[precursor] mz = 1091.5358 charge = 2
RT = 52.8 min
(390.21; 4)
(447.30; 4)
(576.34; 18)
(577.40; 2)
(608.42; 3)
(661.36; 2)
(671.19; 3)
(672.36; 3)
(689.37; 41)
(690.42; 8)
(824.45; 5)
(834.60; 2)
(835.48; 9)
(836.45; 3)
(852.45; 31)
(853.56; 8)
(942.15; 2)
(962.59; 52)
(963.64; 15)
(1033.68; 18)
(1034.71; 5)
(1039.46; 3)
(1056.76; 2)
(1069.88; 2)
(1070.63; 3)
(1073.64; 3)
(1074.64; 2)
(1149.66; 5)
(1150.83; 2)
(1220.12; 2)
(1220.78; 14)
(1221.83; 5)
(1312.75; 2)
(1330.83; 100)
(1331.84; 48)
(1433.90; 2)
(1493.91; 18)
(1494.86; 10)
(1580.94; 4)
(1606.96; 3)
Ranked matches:
  [Carbamidomethyl]-IEFELYPEAAPGTVANFEK 0.20
  IE[Carbamidomethyl]FELYPEAAPGTVANFEK 0.15
Measured neutral mass: 2181.057 Da
Ion assignments (best match):
608.42: y5
962.59: y9
1033.68: y10
1330.83: y13
1493.91: y14
1606.96: y15
942.15: y17^2
447.30: b3
576.34: b4
689.37: b5
852.45: b6
1149.66: b9
1220.78: b10
1312.75: y13-H2O
834.60: b6-H2O
835.48: b6-NH3
661.36: a5
824.45: a6
577.40: b4 M+1
836.45: b6-NH3 M+1
853.56: b6 M+1
963.64: y9 M+1
1034.71: y10 M+1
1150.83: b9 M+1
1221.83: b10 M+1
1331.84: y13 M+1
1494.86: y14 M+1

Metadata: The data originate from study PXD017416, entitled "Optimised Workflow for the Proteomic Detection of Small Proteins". Species sampled: Bacillus subtilis subsp. subtilis str. 168. Sample conditions: strain: 168 trp+; material: cells (intracellular proteins); extract: Lys-C digest; method: LTQ Orbitrap Elite, CID. Peptides were fragmented with CID. Low-resolution MS/MS; allow 0.5 m/z on fragment masses.